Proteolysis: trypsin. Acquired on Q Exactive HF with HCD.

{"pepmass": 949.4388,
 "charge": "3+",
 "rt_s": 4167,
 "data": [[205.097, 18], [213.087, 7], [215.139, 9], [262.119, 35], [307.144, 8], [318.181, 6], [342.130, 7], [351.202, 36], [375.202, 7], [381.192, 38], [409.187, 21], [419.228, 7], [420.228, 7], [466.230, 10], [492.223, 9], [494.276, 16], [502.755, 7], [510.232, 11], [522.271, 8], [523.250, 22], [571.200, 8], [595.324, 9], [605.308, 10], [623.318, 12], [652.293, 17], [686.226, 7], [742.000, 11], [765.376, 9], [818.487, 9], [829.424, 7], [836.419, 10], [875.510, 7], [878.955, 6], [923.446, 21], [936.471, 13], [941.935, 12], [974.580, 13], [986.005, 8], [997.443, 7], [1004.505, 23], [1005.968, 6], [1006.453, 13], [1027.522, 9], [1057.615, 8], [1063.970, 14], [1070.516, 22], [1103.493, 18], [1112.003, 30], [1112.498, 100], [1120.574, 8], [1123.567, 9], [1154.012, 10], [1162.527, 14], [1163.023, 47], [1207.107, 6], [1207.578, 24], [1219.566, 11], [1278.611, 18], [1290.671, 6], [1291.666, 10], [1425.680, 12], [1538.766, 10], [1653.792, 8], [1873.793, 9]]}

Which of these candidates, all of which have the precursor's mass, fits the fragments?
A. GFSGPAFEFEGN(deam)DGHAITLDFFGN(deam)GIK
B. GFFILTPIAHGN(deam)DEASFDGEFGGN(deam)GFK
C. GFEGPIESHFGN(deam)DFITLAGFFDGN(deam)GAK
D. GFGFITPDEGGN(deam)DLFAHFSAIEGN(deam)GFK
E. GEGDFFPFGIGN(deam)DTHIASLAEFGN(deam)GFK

GFGFITPDEGGN(deam)DLFAHFSAIEGN(deam)GFK, listed as D. b and y ions that find a matching peak: 1 for A, 6 for B, 1 for C, 25 for D and 5 for E.

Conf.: 95%
Assignments:
- 351.20: y3
- 466.23: y4
- 523.25: y5
- 652.29: y6
- 765.38: y7
- 836.42: y8
- 923.45: y9
- 1070.52: y10
- 1207.58: y11
- 1278.61: y12
- 1425.68: y13
- 1538.77: y14
- 1653.79: y15
- 941.94: y18^2+
- 1006.45: y19^2+
- 1063.97: y20^2+
- 1112.50: y21^2+
- 1163.02: y22^2+
- 1219.57: y23^2+
- 205.10: b2
- 262.12: b3
- 409.19: b4
- 522.27: b5
- 623.32: b6
- 1162.53: b22^2+
- 1103.49: y21-H2O^2+
- 605.31: b6-H2O
- 1154.01: b22-NH3^2+
- 381.19: a4
- 494.28: a5
- 595.32: a6
- 213.09: internal PD
- 215.14: internal IT
- 318.18: internal GFI
- 342.13: internal PDE
- 419.23: internal GFIT
- 571.20: internal PDEGGN(deam)